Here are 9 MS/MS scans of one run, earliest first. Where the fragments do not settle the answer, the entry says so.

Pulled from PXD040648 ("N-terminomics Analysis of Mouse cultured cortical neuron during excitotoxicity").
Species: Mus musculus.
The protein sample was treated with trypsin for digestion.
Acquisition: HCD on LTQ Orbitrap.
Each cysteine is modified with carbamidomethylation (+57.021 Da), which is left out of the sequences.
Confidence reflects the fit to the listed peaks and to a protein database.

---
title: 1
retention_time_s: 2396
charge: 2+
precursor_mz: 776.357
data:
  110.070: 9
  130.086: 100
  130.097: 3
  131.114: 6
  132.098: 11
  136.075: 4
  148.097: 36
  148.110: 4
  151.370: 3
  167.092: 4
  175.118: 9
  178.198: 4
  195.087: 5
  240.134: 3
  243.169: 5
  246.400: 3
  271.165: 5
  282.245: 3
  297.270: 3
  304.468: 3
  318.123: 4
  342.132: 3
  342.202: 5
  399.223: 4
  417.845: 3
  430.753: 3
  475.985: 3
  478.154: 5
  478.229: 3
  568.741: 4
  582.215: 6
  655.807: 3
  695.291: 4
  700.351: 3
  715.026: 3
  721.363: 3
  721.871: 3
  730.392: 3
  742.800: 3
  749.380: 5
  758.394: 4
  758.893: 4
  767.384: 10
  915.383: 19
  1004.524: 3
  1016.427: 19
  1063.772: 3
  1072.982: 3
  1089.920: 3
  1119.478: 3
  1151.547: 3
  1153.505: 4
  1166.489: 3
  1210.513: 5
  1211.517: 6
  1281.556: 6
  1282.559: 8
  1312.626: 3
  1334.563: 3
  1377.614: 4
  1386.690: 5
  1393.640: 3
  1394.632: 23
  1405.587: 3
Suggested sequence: [Dimethyl]-ELAGHTGYLSCCR
Assignment confidence: very likely
Calculated mass: 1550.6970 Da
Cleavages seen: 9 of 12
Order not shown by the fragments: G7-Y8, S10-C12
Assigned peaks:
130.09 → a1
1394.63 → y12
1016.43 → y8
915.38 → y7
110.07 → H immonium
175.12 → y1
1282.56 → y11 13C
1281.56 → y11
582.22 → y4
1211.52 → y10 13C
243.17 → a2
271.17 → b2
1210.51 → y10
342.20 → b3
478.15 → y3-NH3
195.09 → internal GH
167.09 → internal GH-CO
1377.61 → b12
568.74 → y9-NH3^2+
399.22 → b4
695.29 → y5
318.12 → y2-NH3
136.08 → Y immonium
1153.51 → y9

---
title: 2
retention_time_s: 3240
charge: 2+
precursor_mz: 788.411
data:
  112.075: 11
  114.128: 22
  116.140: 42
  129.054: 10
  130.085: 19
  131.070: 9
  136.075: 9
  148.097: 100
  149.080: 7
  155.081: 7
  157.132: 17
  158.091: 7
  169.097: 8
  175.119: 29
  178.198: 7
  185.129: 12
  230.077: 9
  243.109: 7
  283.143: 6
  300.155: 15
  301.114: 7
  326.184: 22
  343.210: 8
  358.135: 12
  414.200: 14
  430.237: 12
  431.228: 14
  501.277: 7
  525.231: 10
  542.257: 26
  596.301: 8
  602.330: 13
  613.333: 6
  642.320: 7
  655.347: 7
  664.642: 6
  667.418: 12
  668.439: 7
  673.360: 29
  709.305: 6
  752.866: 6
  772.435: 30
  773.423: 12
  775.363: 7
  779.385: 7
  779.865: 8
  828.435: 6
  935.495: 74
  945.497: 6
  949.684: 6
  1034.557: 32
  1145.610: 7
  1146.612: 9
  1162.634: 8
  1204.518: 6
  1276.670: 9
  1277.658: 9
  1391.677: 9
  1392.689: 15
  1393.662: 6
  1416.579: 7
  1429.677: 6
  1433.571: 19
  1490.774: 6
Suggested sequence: not identified

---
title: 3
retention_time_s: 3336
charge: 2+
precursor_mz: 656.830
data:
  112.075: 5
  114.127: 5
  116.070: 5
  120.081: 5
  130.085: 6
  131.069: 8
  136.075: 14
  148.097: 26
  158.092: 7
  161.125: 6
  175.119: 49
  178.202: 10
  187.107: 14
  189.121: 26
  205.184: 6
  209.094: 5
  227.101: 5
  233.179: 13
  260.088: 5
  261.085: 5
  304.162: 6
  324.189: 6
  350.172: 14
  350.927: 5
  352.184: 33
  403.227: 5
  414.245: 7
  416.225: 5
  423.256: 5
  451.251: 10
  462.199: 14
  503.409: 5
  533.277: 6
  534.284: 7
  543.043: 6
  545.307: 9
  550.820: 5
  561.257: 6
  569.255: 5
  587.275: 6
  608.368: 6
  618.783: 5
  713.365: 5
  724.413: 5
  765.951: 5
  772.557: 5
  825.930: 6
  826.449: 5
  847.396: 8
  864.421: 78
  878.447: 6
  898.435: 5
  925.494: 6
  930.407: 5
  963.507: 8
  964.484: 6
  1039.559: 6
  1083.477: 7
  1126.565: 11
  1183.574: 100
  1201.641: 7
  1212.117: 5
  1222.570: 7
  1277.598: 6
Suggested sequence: [Dimethyl]-TGYVPSNYVER
Assignment confidence: very likely
Calculated mass: 1311.6459 Da
Cleavages seen: 7 of 10
Order not shown by the fragments: P5-Y8
Assigned peaks:
1183.57 → y10
864.42 → y7
175.12 → y1
462.20 → internal PSNY
136.08 → Y immonium
350.17 → b3
187.11 → b2
1126.57 → y9
963.51 → y8
847.40 → y7-NH3
158.09 → y1-NH3
304.16 → y2
130.09 → b1
403.23 → y3

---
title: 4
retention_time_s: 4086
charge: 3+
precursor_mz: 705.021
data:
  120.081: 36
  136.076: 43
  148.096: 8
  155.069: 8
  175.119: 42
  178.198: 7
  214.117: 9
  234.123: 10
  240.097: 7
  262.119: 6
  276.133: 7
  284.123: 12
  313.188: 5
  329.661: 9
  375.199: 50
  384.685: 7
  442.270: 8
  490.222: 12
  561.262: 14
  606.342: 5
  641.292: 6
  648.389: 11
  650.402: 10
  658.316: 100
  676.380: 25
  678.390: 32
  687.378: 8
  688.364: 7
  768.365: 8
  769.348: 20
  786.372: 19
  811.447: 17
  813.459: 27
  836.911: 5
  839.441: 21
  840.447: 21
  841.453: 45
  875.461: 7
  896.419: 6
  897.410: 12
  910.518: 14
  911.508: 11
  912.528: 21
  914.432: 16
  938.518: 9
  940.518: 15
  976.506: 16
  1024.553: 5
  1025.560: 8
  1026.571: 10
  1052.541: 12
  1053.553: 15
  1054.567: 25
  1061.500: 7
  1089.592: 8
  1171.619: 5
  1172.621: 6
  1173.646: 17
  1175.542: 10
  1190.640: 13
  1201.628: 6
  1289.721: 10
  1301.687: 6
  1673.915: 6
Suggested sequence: R[Dimethyl]SLGYAYVNFQQPADAER
Assignment confidence: very likely
Calculated mass: 2112.0389 Da
Cleavages seen: 11 of 17
Order not shown by the fragments: R1-A6, A16-E17
Assigned peaks:
658.32 → y6
375.20 → y3
136.08 → Y immonium
175.12 → y1
120.08 → F immonium
676.38 → b6
840.45 → b7 13C
839.44 → b7
769.35 → y7-NH3
786.37 → y7
811.45 → a7
914.43 → y8
1053.55 → b9 13C
910.52 → a8
561.26 → y5
1052.54 → b9
897.41 → y8-NH3
284.12 → internal PAD
490.22 → y4
1175.54 → y10
234.12 → internal NF-CO
214.12 → internal VN
329.66 → y6^2+
938.52 → b8
768.37 → y7-H2O
276.13 → internal FQ
1061.50 → y9
384.69 → y7-H2O^2+
896.42 → y8-H2O
641.29 → y6-NH3
262.12 → internal NF
1024.55 → a9

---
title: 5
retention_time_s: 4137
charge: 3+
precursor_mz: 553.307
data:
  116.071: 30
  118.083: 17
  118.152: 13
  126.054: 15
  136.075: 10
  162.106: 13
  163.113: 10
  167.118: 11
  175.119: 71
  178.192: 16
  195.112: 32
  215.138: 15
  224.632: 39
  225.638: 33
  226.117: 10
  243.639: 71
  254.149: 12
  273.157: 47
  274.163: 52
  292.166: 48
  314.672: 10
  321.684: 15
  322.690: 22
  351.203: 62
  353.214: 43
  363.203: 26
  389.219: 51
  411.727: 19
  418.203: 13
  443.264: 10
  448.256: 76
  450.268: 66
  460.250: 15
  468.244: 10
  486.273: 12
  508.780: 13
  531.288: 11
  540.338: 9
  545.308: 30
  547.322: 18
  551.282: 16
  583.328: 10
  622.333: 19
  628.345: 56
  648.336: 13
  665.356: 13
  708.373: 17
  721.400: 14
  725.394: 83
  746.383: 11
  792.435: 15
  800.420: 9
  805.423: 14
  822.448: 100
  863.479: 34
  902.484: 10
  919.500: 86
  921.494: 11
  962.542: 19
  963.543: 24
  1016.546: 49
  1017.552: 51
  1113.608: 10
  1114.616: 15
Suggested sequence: no peptide assigned

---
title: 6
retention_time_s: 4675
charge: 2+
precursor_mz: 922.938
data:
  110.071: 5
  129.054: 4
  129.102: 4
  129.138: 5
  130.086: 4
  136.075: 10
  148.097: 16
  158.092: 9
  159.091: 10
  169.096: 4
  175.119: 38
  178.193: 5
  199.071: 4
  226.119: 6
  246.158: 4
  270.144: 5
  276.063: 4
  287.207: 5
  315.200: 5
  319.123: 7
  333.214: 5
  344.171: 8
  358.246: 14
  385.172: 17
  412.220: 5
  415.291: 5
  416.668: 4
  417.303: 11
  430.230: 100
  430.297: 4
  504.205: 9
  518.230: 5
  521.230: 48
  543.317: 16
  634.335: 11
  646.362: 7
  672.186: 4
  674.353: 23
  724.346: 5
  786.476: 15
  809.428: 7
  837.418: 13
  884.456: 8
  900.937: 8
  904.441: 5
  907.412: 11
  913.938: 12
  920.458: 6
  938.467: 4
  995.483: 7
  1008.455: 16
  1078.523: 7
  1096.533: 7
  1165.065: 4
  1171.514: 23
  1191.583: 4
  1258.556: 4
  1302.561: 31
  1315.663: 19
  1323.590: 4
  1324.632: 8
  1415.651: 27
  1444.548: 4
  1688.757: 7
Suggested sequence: [Dimethyl]-KGTDIMYTGTLDCWR
Assignment confidence: toss-up
Also possible: K[Dimethyl]GTDIMYTGTLDCWR - long shot
Assigned peaks (first sequence):
430.23 → b4
521.23 → y3
175.12 → y1
1302.56 → y10
1415.65 → y11
1171.51 → y9
674.35 → b6
543.32 → b5
1008.46 → y8
837.42 → b7
913.94 → p-H2O^2+
907.41 → y7
136.08 → Y immonium
159.09 → W immonium
504.21 → y3-NH3
158.09 → y1-NH3
1324.63 → b12
344.17 → y2-NH3
1078.52 → b10-H2O
646.36 → a6
1688.76 → y14
809.43 → a7
1096.53 → b10
995.48 → b9
920.46 → b8-H2O
412.22 → b4-H2O
129.14 → a1
287.21 → a3
315.20 → b3
938.47 → b8
276.06 → internal DC

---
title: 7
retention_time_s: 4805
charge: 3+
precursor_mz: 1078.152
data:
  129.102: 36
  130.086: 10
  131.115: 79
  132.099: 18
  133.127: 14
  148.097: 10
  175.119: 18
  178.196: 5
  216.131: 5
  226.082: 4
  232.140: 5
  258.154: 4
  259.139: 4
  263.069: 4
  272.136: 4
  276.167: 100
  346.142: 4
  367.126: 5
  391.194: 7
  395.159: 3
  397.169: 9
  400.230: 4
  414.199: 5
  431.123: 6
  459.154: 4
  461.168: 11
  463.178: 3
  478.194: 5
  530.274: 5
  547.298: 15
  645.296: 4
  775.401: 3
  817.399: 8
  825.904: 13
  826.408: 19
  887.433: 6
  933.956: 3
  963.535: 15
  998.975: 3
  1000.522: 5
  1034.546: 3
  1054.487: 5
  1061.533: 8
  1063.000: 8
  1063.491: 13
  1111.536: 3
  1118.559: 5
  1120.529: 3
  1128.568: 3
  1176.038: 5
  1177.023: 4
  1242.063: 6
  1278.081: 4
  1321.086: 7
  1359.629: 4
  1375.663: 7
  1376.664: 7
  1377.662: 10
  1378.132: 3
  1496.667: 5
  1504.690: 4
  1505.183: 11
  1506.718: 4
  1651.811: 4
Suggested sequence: [Dimethyl:2H(4)]-QGM[Oxidation]DLSANQDEETDQETFQLEIDRDTR
Assignment confidence: toss-up
Assigned peaks:
276.17 → y2
826.41 → y13^2+ 13C
175.12 → y1
547.30 → y4
133.13 → a1
825.90 → y13^2+
1377.66 → y11-NH3 13C
1063.00 → y17^2+
817.40 → y13-NH3^2+
1376.66 → y11-NH3
391.19 → y3
887.43 → y7-NH3
1000.52 → y8-NH3
530.27 → y4-NH3
1054.49 → y17-NH3^2+
1176.04 → y19-NH3^2+
259.14 → y2-NH3
645.30 → y5-NH3
258.15 → y2-H2O
463.18 → b4-NH3
933.96 → y15^2+
1128.57 → y9-NH3
775.40 → y6

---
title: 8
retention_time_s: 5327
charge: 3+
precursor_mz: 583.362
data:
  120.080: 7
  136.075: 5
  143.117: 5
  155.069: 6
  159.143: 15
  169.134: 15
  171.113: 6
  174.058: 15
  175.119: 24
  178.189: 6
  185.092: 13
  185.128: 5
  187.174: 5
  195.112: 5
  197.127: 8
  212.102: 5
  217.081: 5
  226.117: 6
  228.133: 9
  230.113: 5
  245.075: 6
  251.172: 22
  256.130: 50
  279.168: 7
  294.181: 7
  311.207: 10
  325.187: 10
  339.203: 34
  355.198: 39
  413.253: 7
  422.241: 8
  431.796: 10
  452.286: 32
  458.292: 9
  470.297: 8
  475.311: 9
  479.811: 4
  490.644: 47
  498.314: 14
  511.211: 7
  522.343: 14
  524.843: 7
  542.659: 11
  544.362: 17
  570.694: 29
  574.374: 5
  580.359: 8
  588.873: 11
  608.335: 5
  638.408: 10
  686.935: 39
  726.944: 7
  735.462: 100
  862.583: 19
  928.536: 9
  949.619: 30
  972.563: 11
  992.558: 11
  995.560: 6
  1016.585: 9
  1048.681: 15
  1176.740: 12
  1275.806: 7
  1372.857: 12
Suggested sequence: [Dimethyl:2H(4)]-M[Oxidation]VPPVQVSPLIK[Dimethyl:2H(4)]FGR
Assignment confidence: very likely
Calculated mass: 1747.0670 Da
Cleavages seen: 8 of 14
Order not shown by the fragments: M1-V2, P9-G14
Assigned peaks:
735.46 → y13^2+
490.64 → y13^3+
686.94 → y12^2+
949.62 → y8
175.12 → y1
251.17 → a2
862.58 → y7
1048.68 → y9
169.13 → internal VP-CO
185.09 → internal SP
1372.86 → y12
1176.74 → y10
588.87 → y10^2+
638.41 → y11^2+
325.19 → internal PVQ
431.80 → y7^2+
458.29 → y12^3+
475.31 → y8^2+
228.13 → internal VQ
422.24 → internal PPVQ
197.13 → internal VP
580.36 → y10-NH3^2+
524.84 → y9^2+
120.08 → F immonium
726.94 → y13-NH3^2+
279.17 → b2
294.18 → internal VPP
1275.81 → y11
195.11 → internal PP

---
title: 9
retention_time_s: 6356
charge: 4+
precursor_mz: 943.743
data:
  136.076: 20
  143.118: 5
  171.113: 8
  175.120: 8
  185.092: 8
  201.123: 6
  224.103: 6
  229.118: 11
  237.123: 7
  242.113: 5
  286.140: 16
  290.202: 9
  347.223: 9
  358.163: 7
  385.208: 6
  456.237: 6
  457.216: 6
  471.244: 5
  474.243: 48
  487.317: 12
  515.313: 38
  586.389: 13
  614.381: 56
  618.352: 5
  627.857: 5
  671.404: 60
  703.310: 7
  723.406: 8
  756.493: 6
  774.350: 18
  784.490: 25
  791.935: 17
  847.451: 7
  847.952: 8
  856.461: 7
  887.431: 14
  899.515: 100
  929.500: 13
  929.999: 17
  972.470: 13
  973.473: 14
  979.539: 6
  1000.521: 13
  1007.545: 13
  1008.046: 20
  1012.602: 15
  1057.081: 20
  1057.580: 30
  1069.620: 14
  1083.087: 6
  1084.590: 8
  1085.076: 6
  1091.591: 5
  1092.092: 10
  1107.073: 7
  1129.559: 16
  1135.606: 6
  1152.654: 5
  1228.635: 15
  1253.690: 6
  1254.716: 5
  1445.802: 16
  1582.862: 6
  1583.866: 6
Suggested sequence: [Dimethyl]-SK[Dimethyl]GPAVGIDLGTTYSCVGVFQHGK[Dimethyl]VEIIANDQGNR
Assignment confidence: toss-up
Assigned peaks:
474.24 → y4
136.08 → Y immonium
774.35 → y7
1129.56 → y10
1228.64 → y11
887.43 → y8
1000.52 → y9
175.12 → y1
703.31 → y6
1253.69 → b13
457.22 → y4-NH3
618.35 → b13-H2O^2+
1152.65 → b12